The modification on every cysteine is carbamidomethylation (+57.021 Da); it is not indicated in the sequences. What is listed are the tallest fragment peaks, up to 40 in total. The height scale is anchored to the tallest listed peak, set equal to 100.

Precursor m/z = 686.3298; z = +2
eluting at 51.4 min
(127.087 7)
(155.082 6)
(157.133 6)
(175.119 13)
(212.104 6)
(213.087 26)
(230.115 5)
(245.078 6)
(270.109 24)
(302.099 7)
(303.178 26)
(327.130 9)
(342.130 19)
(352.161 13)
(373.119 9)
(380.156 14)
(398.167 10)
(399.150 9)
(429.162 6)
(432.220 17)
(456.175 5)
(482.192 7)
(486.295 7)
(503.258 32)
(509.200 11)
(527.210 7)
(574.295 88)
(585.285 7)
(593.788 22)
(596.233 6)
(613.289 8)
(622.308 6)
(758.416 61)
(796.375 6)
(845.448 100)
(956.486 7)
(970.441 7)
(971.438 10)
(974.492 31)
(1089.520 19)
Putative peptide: AGGPDESAIAAEQR (prob. 0.99)
Modifications: none
Molecular formula: C55H90N18O23
Precursor error: +1.8 ppm
Bond coverage: 10 of 13
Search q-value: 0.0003
Fragment assignments:
- 127.087: int(GP-CO)
- 155.082: int(GP)
- 175.119: y1
- 212.104: int(GGP)
- 213.087: int(PD)
- 245.078: int(DE)
- 270.109: int(GPD)
- 303.178: y2
- 327.130: int(GGPD)
- 342.130: int(PDE)
- 380.156: b5-H2O
- 398.167: b5
- 399.150: int(GPDE)
- 429.162: int(PDES)
- 432.220: y3
- 503.258: y4
- 509.200: b6-H2O
- 527.210: b6
- 574.295: y5
- 593.788: y11(2+)
- 596.233: b7-H2O
- 613.289: y12-H2O(2+)
- 758.416: y7
- 845.448: y8
- 956.486: y9-H2O
- 974.492: y9
- 1089.520: y10

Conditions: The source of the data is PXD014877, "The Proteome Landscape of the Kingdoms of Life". Recorded for this sample: organism: Gallus gallus; fraction: high-pH fraction 7. Digestion of the proteins employed trypsin. MS/MS on Q Exactive, fragmentation by HCD.